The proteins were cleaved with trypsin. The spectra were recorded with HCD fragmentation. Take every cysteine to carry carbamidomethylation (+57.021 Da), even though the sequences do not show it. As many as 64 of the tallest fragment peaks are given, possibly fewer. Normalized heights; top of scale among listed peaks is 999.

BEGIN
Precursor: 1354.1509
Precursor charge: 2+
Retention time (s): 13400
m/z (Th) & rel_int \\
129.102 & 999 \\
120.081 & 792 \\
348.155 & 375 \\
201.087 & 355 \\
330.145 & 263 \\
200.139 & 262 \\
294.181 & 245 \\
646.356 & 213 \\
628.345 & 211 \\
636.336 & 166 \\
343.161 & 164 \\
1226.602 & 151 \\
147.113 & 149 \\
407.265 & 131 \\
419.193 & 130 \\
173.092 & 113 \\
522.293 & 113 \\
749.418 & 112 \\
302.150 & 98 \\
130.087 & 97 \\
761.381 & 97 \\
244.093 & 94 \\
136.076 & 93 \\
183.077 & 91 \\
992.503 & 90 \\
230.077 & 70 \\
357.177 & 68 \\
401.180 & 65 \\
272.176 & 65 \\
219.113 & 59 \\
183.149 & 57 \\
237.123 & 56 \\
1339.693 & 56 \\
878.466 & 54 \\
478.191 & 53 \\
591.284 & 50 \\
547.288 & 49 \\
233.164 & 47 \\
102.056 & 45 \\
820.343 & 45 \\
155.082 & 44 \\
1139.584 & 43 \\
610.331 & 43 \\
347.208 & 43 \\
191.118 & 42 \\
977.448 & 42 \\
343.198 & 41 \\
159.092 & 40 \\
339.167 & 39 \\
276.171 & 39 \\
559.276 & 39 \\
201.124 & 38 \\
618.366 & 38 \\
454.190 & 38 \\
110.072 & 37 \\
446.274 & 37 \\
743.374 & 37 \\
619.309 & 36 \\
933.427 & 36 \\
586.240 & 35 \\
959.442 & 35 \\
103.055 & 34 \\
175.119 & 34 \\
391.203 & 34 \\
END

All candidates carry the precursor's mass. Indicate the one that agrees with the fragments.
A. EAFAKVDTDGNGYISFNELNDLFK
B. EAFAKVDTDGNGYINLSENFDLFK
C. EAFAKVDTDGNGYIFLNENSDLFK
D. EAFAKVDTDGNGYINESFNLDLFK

It is A, EAFAKVDTDGNGYISFNELNDLFK. Matched ions (b and y): 18 for A, 13 for B, 13 for C and 14 for D.

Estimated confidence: very strong
Matched peaks: 147.113 = y1+, 294.181 = y2+, 407.265 = y3+, 522.293 = y4+, 636.336 = y5+, 749.418 = y6+, 878.466 = y7+, 992.503 = y8+, 1139.584 = y9+, 1226.602 = y10+, 1339.693 = y11+, 201.087 = b2+, 348.155 = b3+, 419.193 = b4+, 547.288 = b5+, 646.356 = b6+, 761.381 = b7+, 977.448 = b9+, 129.102 = y1-H2O+, 130.087 = y1-NH3+, 276.171 = y2-H2O+, 619.309 = y5-NH3+, 183.077 = b2-H2O+, 330.145 = b3-H2O+, 401.180 = b4-H2O+, 628.345 = b6-H2O+, 743.374 = b7-H2O+, 959.442 = b9-H2O+, 102.056 = a1+, 173.092 = a2+, 191.118 = int(AF-CO), 200.139 = int(AK), 201.124 = int(IS), 219.113 = int(AF), 230.077 = int(ND), 244.093 = int(NE), 339.167 = int(NEL-H2O), 343.161 = int(LND), 343.198 = int(KVD), 347.208 = int(FAK), 357.177 = int(NEL), 446.274 = int(FAKV), 478.191 = int(SFNE), 120.081 = immonium F, 136.076 = immonium Y